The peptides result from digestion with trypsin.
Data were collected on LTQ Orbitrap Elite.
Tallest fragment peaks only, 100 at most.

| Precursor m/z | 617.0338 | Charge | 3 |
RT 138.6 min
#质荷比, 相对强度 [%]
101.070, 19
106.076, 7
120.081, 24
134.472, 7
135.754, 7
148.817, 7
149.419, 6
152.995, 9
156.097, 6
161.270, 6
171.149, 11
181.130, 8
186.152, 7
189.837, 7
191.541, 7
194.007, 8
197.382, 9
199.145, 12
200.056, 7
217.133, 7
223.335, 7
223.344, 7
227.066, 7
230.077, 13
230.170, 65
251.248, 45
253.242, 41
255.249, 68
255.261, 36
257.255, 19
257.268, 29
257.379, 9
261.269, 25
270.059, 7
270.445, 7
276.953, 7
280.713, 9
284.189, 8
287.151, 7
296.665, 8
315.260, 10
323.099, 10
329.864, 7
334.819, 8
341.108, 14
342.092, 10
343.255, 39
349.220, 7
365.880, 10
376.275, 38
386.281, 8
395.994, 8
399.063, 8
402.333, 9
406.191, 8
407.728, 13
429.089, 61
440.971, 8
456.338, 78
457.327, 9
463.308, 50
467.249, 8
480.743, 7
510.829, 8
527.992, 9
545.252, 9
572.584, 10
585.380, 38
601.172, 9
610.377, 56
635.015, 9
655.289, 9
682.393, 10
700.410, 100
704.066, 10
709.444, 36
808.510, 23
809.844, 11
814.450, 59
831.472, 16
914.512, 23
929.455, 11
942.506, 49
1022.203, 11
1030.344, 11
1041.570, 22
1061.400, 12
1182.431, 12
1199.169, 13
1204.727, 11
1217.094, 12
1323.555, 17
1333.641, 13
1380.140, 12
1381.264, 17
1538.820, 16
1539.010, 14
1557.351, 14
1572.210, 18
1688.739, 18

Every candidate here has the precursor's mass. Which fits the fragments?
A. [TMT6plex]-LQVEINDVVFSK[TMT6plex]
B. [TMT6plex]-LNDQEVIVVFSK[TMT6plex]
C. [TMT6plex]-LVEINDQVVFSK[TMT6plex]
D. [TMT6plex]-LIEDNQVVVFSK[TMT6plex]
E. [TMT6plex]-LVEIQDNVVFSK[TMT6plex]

Choice D ([TMT6plex]-LIEDNQVVVFSK[TMT6plex]). b and y ions matched in the spectrum: 7 for A, 8 for B, 7 for C, 12 for D and 7 for E.

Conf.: 99%
Assignments:
101.070 → immonium Q
120.081 → immonium F
230.170 → tag ion
315.260 → a1
343.255 → b1
376.275 → y1
456.338 → b2
463.308 → y2
585.380 → b3
610.377 → y3
682.393 → b4-H2O
700.410 → b4
709.444 → y4
808.510 → y5
814.450 → b5
914.512 → a6
942.506 → b6
1041.570 → b7